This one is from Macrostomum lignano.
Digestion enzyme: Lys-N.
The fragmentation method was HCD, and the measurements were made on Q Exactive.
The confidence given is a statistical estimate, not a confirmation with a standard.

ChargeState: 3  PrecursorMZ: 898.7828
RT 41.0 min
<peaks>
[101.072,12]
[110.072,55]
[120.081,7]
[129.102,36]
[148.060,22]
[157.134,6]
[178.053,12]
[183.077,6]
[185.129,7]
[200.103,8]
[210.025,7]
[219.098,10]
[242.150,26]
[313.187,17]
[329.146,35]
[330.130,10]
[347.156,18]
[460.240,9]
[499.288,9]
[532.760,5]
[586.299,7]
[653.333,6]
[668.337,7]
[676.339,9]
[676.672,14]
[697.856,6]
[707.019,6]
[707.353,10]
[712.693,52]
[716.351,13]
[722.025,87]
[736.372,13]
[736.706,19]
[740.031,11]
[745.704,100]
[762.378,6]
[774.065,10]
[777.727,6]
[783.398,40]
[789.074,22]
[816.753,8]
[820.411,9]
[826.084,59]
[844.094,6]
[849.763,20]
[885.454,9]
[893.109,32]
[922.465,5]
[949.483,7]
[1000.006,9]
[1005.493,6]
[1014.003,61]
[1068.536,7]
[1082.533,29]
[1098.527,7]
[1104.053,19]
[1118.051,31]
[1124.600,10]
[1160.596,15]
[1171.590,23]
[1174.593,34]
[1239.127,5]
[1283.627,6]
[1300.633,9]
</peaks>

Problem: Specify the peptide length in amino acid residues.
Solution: Its length is 24 residues.

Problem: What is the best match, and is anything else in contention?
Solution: KAALDAQRMADELRAEQEHALQAE
Confidence in the match: secure
Other possibilities: n/a

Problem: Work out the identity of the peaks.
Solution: imm. Q at 101.072, imm. H at 110.072, y1+ at 148.060, y2+ at 219.098, ALQ internal at 313.187, y3-H2O+ at 329.146, y3-NH3+ at 330.130, y3+ at 347.156, y4+ at 460.240, b5+ at 499.288, b11++ at 586.299, y6+ at 668.337, y12++ at 697.856, y13++ at 762.378, b16++ at 885.454, prec-NH3+++ at 893.109, b17++ at 949.483, b18-NH3++ at 1005.493, b18++ at 1014.003, b19++ at 1082.533, y19++ at 1098.527, b20++ at 1118.051, b11+ at 1171.590, b21++ at 1174.593, y23++ at 1283.627, b12+ at 1300.633

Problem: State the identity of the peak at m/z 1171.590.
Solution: Ion: b11+. m/z: 1171.590. Corresponds to the first 11 residues (KAALDAQRMAD), charge 1+.

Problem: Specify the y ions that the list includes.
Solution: y1, y2, y3, y4, y6, y12, y13, y19 and y23.

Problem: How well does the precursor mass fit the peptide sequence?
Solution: Since the calculated m/z is 898.7803, the error works out to +2.8 ppm.

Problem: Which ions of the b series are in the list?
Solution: b5, b11, b12, b16, b17, b18, b19, b20 and b21.